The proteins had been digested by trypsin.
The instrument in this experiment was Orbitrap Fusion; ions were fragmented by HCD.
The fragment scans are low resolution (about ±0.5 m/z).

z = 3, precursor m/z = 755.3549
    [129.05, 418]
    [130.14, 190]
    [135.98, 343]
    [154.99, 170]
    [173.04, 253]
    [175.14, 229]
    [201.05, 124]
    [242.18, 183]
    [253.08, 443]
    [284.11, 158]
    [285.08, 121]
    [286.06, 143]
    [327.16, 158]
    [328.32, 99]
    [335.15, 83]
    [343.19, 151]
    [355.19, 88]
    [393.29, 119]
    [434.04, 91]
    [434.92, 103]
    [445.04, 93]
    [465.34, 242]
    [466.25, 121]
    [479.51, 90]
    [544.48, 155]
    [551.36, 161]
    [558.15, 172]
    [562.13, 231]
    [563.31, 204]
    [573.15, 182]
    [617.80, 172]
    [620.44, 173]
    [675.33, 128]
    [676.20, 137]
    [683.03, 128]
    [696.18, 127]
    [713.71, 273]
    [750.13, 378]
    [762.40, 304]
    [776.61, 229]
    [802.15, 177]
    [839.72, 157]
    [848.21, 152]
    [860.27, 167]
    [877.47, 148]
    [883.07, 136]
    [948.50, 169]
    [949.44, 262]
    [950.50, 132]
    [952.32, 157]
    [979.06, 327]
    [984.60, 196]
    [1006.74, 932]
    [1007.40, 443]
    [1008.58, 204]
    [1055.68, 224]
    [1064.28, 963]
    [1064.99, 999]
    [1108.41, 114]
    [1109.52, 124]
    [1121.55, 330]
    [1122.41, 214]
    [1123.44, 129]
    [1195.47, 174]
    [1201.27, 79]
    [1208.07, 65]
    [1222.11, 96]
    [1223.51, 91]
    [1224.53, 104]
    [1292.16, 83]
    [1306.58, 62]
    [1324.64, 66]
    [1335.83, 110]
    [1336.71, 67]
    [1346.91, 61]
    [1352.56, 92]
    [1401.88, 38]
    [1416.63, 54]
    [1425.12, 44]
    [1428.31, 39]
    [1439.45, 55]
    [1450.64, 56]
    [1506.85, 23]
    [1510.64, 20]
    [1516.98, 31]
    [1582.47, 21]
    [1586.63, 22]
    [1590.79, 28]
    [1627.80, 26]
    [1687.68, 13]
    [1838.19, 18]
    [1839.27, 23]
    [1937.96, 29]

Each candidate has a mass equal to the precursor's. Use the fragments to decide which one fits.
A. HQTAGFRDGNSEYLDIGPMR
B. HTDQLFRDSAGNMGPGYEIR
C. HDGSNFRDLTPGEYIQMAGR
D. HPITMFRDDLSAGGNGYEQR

Answer C: HDGSNFRDLTPGEYIQMAGR. b and y ions with a match: 5 for A, 3 for B, 15 for C and 5 for D.

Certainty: firm, 99%
Annotated peaks: imm Y 135.98 | y1 175.14 | b2 253.08 | y3-NH3 286.06 | y4 434.04 | b8 2+ 465.34 | y5 562.13 | y6 675.33 | b13 2+ 713.71 | y15 2+ 877.47 | y8-H2O 949.44 | y8-H2O isotope 950.50 | y18 2+ 1006.74 | y9-NH3 1007.40 | y9-NH3 isotope 1008.58 | y19 2+ 1064.28 | y10 1121.55 | y10 isotope 1122.41 | y12 1335.83 | y12 isotope 1336.71 | y13 1450.64 | y17-NH3 1937.96